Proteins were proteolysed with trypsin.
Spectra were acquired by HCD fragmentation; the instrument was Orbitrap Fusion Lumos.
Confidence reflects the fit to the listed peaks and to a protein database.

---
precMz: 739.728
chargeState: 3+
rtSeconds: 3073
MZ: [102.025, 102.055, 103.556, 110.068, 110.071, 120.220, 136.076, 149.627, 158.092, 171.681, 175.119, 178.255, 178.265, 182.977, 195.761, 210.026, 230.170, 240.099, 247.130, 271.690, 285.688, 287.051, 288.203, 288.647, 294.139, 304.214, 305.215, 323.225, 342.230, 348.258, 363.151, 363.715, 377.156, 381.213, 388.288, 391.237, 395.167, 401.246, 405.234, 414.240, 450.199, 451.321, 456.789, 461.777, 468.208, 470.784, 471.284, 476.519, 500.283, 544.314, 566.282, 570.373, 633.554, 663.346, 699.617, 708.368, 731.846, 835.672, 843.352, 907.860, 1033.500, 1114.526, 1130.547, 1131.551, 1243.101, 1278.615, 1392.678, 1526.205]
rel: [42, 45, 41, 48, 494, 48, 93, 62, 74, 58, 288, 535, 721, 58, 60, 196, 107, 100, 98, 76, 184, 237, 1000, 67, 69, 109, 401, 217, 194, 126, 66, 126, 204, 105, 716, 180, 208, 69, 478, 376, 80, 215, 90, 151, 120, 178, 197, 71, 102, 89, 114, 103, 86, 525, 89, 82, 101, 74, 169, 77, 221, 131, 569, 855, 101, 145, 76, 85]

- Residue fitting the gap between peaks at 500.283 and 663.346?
  A gap of 163.063 fits tyrosine (Y), residue mass 163.063.

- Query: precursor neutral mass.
  2216.162 Da, the result of (m/z minus 1.00728) times 3.

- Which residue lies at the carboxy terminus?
  Arginine, written R.

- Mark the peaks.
  175.119 → y_1 +R
288.203 → y_2 +L
500.283 → y_4 +PD
663.346 → y_5 +Y
1033.500 → y_9
1130.547 → y_10 +P
395.167 → b_3 +EQH
414.240 → b_4 2+ +K(+304.21)
470.784 → b_5 2+ +L
544.314 → b_6 2+ +F
158.092 → y_1-NH3
240.099 → b_2-H2O
377.156 → b_3-H2O
405.234 → b_4-H2O 2+
461.777 → b_5-H2O 2+
102.055 → a_1
468.208 → int(PPSAD)
110.071 → immonium H
136.076 → immonium Y
305.215 → tag ion
471.284 → b_5 2+ M+1

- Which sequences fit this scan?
  EQHK(+304.21)LFPPSADYPDLR
ID confidence: very strong, 99%